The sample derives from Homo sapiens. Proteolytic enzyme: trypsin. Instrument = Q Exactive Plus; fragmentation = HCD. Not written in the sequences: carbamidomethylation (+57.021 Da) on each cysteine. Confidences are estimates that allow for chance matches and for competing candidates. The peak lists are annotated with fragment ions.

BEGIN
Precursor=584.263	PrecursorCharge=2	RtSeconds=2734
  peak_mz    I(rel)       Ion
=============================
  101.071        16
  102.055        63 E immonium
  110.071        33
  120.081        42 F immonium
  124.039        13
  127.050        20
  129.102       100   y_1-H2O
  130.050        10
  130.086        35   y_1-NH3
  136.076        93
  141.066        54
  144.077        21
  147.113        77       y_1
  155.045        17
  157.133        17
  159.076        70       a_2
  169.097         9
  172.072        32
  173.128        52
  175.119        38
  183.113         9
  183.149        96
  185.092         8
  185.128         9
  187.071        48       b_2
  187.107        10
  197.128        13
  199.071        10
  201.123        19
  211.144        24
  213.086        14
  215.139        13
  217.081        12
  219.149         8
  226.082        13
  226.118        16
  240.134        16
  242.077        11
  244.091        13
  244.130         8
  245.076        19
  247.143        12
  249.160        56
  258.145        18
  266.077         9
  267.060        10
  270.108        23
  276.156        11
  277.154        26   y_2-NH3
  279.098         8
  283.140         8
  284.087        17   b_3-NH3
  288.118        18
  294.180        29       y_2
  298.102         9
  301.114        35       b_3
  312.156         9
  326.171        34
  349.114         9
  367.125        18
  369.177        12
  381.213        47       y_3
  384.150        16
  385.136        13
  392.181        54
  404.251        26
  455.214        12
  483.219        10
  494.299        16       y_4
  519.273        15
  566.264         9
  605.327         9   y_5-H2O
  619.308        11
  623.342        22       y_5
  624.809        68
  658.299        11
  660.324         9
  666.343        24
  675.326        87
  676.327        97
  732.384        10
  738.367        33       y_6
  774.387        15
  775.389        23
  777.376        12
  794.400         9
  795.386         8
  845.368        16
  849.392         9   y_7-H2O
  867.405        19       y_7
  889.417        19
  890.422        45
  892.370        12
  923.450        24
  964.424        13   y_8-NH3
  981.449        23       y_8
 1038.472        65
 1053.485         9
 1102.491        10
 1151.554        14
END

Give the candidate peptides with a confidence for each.
1) GENEDELSFK	0.99
Likely also present: NGETVPIDEQFDKEK, charge 3, m/z 583.62; its peaks: b_2 172.072, y_2 276.156, y_3 404.251, y_4 519.273, y_5 666.343, y_6 794.400, y_7 923.450, y_8 1038.472, y_9 1151.554